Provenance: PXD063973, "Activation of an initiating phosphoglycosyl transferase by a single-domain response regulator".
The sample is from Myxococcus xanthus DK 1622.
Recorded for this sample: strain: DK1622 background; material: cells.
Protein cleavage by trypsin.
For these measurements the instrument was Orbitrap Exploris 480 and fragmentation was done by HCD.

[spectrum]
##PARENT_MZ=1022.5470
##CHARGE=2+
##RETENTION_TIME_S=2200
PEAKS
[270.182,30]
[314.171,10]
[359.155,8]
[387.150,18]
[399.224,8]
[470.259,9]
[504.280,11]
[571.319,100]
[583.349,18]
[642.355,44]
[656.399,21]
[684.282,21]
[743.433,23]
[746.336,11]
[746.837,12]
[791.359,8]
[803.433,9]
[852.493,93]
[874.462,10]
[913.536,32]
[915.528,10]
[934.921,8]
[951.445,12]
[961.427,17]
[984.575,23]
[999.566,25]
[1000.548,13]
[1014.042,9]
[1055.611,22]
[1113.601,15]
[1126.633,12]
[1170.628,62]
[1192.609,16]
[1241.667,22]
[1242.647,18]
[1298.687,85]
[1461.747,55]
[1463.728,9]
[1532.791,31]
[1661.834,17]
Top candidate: GLVLEAYGAGNFPIAPELGR (confidence 0.99)
Monoisotopic mass: 2043.0789 Da
Matched intensity: 66%
Protein match: asparaginase (ansA, Q1D1X2)
Residues: 226-245
Order not shown by the fragments: G1-V3, P13-I14, P16-R20
What each peak is: 270.18 -> b3, 314.17 -> internal LEA, 571.32 -> y5, 583.35 -> b6, 642.36 -> y6, 803.43 -> b8, 852.49 -> y8, 874.46 -> b9, 999.57 -> y9, 1014.04 -> parent-NH3++, 1113.60 -> y10, 1170.63 -> y11, 1192.61 -> b12, 1241.67 -> y12, 1298.69 -> y13, 1461.75 -> y14, 1532.79 -> y15, 1661.83 -> y16
Likely co-fragmented peptide: AEGEPEAPVAAAEDTAAADTAAAAGLSPADLLK (3+), giving 387.15 -> b4, 656.40 -> y6, 684.28 -> b7, 743.43 -> y7, 913.54 -> y9, 951.45 -> b10, 984.58 -> y10, 1055.61 -> y11